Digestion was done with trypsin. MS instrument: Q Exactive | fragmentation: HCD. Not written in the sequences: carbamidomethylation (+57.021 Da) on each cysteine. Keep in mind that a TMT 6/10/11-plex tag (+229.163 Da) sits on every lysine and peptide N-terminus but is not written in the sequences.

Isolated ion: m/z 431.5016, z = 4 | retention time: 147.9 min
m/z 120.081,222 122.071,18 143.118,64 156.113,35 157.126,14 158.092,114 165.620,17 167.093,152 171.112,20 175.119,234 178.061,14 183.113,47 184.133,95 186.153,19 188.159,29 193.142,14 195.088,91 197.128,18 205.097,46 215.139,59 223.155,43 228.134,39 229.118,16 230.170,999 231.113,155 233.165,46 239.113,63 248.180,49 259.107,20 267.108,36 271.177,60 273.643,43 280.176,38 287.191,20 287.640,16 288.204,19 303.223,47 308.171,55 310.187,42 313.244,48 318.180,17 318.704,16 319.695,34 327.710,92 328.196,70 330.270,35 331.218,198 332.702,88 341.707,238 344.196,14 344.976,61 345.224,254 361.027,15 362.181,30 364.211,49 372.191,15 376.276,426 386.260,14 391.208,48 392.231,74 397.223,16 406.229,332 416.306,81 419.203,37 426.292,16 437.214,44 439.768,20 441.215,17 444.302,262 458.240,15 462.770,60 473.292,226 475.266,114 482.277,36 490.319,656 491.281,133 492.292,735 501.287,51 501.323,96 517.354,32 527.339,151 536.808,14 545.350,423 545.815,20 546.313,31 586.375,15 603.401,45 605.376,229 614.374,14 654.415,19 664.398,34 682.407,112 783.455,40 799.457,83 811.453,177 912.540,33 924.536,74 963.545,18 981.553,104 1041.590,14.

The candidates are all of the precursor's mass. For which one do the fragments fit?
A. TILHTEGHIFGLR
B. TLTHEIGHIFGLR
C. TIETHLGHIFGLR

Choose B, TLTHEIGHIFGLR. Per candidate, the matched b and y ions number 12 for A, 19 for B and 15 for C.

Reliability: 99%
Annotation: 175.12 = y1 +R, 288.20 = y2 +L, 345.22 = y3 +G, 492.29 = y4 +F, 605.38 = y5 +I, 799.46 = y7 +GH, 912.54 = y8 +I, 1041.59 = y9 +E, 331.22 = b1 +T, 444.30 = b2 +L, 545.35 = b3 +T, 682.41 = b4 +H, 341.71 = b4++, 811.45 = b5 +E, 406.23 = b5++, 924.54 = b6 +I, 462.77 = b6++, 981.55 = b7 +G, 491.28 = b7++, 158.09 = y1-NH3, 271.18 = y2-NH3, 328.20 = y3-NH3, 475.27 = y4-NH3, 426.29 = b2-H2O, 527.34 = b3-H2O, 664.40 = b4-H2O, 332.70 = b4-H2O++, 397.22 = b5-H2O++, 963.55 = b7-H2O, 482.28 = b7-H2O++, 303.22 = a1, 416.31 = a2, 517.35 = a3, 654.42 = a4, 783.46 = a5, 143.12 = internal IG-CO, 167.09 = internal GH-CO, 171.11 = internal IG, 195.09 = internal GH, 197.13 = internal LT-H2O, 205.10 = internal FG, 215.14 = internal LT, 239.11 = internal TH, 267.11 = internal HE, 308.17 = internal IGH, 318.18 = internal IFG, 437.21 = internal HEIG, 120.08 = imm. F, 230.17 = whole tag